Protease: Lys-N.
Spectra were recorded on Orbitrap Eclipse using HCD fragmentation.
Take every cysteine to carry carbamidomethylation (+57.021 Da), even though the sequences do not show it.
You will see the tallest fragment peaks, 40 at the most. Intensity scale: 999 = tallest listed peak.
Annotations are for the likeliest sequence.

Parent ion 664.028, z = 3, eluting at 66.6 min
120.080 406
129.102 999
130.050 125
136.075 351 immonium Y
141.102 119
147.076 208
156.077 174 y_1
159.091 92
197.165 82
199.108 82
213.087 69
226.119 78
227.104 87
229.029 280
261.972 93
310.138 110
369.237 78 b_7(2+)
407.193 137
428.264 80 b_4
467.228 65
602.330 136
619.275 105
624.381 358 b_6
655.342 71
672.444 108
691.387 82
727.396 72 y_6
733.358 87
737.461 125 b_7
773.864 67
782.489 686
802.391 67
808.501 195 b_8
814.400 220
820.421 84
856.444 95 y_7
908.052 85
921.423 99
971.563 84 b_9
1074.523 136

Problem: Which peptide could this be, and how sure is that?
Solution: {"RASIPVIAYYETKTQLH": "99%"}

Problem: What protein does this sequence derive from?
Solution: Adenylate kinase isoenzyme 5 (AK5, Q9Y6K8), residues 523 to 539.

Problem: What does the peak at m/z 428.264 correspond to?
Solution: m/z 428.264 represents b_4, namely the first 4 residues (RASI), charge 1+.

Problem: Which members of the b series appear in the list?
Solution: b4, b6, b7, b8 and b9.